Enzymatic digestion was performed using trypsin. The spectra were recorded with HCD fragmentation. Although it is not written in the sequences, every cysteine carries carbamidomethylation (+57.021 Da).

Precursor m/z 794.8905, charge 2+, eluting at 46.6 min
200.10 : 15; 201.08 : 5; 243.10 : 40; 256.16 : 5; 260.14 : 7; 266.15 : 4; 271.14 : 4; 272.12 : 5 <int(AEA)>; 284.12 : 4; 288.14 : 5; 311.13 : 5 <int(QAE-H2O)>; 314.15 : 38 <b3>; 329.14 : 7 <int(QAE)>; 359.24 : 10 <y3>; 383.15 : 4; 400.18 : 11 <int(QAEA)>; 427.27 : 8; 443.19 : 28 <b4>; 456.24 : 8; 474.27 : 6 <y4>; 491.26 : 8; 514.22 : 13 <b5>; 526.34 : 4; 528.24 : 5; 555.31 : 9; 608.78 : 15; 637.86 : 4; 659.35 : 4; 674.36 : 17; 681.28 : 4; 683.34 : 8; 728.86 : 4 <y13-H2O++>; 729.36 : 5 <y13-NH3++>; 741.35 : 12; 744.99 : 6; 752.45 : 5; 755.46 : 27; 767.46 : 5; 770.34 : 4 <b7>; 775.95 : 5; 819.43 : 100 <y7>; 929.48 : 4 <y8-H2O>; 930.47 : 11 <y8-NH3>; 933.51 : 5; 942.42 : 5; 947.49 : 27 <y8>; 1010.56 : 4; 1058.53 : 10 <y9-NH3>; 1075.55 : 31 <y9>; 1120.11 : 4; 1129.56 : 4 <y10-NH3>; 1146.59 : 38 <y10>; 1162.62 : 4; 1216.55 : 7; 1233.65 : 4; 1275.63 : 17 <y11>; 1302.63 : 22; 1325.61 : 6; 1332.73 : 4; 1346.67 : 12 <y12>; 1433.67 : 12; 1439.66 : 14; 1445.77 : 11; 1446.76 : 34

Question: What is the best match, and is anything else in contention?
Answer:
* (+43.01)-AQAEAQQPTFDALR [0.99]

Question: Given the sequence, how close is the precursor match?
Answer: The error is +1.5 ppm relative to the theoretical m/z of 794.8893.

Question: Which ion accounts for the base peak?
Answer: The ion y7 gives the peak at m/z 819.43; it corresponds to the last 7 residues (PTFDALR), charge 1+.